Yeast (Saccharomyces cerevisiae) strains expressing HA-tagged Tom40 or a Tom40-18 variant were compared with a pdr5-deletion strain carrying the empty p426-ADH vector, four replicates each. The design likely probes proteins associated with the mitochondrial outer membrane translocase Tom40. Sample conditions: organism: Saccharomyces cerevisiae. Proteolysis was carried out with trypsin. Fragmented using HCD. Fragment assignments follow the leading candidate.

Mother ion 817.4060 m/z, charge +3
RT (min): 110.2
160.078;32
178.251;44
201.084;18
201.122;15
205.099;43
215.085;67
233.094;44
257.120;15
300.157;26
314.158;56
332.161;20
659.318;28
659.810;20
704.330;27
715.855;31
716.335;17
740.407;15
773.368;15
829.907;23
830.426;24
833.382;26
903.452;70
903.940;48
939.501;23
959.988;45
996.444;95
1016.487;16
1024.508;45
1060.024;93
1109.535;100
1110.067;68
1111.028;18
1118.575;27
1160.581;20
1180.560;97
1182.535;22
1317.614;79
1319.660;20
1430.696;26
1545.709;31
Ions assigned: 704.330 (y6); 833.382 (y7 +E); 996.444 (y8 +Y); 1109.535 (y9 +I); 1180.560 (y10 +A); 1317.614 (y11 +H); 659.318 (y11^2+); 1430.696 (y12 +I); 715.855 (y12^2+); 1545.709 (y13 +D); 773.368 (y13^2+); 829.907 (y14^2+ +L); 903.452 (y15^2+ +F); 959.988 (y16^2+ +L); 1024.508 (y17^2+ +E); 1060.024 (y18^2+ +A); 233.094 (b2 +MT); 332.161 (b3 +V); 215.085 (b2-H2O); 314.158 (b3-H2O); 205.099 (a2); 201.122 (int TV); 300.157 (int VAE)
Possible peptides:
1. MTVAELFLDIHAIYEEQQGSR (prob. 99%)
PTMs: none
Error: +0.6 ppm
Backbone bonds with an ion: 14 of 20
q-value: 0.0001